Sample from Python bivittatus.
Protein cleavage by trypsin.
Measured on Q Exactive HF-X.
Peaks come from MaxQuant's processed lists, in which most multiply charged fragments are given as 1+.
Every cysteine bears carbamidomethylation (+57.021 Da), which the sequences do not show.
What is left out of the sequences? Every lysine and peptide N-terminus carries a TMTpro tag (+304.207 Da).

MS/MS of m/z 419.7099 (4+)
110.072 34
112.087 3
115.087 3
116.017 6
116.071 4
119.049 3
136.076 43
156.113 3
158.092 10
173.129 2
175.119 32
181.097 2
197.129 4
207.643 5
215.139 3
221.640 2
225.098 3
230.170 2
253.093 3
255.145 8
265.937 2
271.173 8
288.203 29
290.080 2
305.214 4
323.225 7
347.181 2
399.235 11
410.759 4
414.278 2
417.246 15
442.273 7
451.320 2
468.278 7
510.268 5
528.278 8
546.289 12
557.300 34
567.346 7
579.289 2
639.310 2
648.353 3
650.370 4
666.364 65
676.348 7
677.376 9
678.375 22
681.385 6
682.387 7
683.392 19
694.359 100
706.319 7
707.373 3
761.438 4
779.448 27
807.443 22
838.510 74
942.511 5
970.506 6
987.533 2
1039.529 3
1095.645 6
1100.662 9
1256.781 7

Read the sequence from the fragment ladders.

With m/z 419.7099 and charge 4+, the precursor has a neutral mass of 1674.810 Da.

y ladder, starting at 19.018 for water plus a proton, read from the C-terminus:
y1 175.119: +156.101 = R
y2 288.203: +113.084 = L/I
y3 417.246: +129.043 = E
y4 546.289: +129.043 = E
y5 706.319: +160.030 = C(+57.02)
Remainder from the last y ion to MH+: 969.50 = an unresolved gap

b series | from N-terminus | start H+ (1.007):
b1 442.273: +441.266 = H with the terminal +304.21
b2 557.300: +115.027 = D
b3 694.359: +137.059 = H
b4 807.443: +113.084 = L/I
b5 970.506: +163.063 = Y

Peptide matched to the spectrum: HDHIYCEEIR, computed mass 1674.811 Da. The mass differences alone cannot distinguish L from I.

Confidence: 0.99
Fragment ions: H immonium 110.072 | R-17 immonium 112.087 | Y immonium 136.076 | y1-17 158.092 | y1 175.119 | b1(2+) 221.640 | DH-28 internal 225.098 | DH internal 253.093 | y2-17 271.173 | y2 288.203 | CE internal 290.080 | tag ion 305.214 | y3-18 399.235 | a1 414.278 | y3 417.246 | b1 442.273 | y4-18 528.278 | y4 546.289 | b2 557.300 | a3 666.364 | b3-18 676.348 | b3 694.359 | y5 706.319 | a4 779.448 | b4 807.443 | a5 942.511 | b5 970.506